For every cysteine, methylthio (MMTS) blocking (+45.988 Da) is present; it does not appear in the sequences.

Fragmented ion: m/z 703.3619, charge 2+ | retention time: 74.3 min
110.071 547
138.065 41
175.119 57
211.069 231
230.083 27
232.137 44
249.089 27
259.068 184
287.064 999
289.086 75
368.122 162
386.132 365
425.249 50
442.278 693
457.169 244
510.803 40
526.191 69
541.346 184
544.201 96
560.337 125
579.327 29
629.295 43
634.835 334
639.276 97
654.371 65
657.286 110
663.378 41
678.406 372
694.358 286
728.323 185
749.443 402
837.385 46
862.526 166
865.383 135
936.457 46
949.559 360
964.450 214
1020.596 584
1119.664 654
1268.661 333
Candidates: {"HCVASLAHVPLGR": 0.99}
Modified residues: only the fixed ones | Molecular formula: C60H100N20O15S2 | Theoretical neutral mass: 1404.7118 Da | Precursor error: -1.8 ppm | Bond coverage: 10 of 12 | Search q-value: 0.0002 | Source protein: GLOBIN domain-containing protein (HPBE_LOCUS23787, A0A183GM68) | Protein positions: 7-19
Ion assignments:
m/z 287.064: b2
m/z 442.278: y4
m/z 1119.664: y11
m/z 1020.596: y10
m/z 110.071: immonium H
m/z 749.443: y7
m/z 678.406: y6
m/z 386.132: b3
m/z 949.559: y9
m/z 634.835: y12(2+)
m/z 1268.661: y12
m/z 694.358: p-H2O(2+)
m/z 457.169: b4
m/z 964.450: b9
m/z 728.323: b7
m/z 541.346: y5
m/z 259.068: a2
m/z 862.526: y8
m/z 368.122: b3-H2O
m/z 865.383: b8
m/z 560.337: y11(2+)
m/z 657.286: b6
m/z 639.276: b6-H2O
m/z 544.201: b5
m/z 526.191: b5-H2O
m/z 175.119: y1
m/z 425.249: y4-NH3
m/z 936.457: a9
m/z 837.385: a8
m/z 629.295: a6
m/z 510.803: y10(2+)

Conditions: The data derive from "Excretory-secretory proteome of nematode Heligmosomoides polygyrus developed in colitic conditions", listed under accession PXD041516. The sample originates from Heligmosomoides polygyrus bakeri. Sample conditions: material: excretory-secretory products; time: L4 stage (6 days post infection). The protease used was trypsin. The mass spectrometer was LTQ Orbitrap Elite.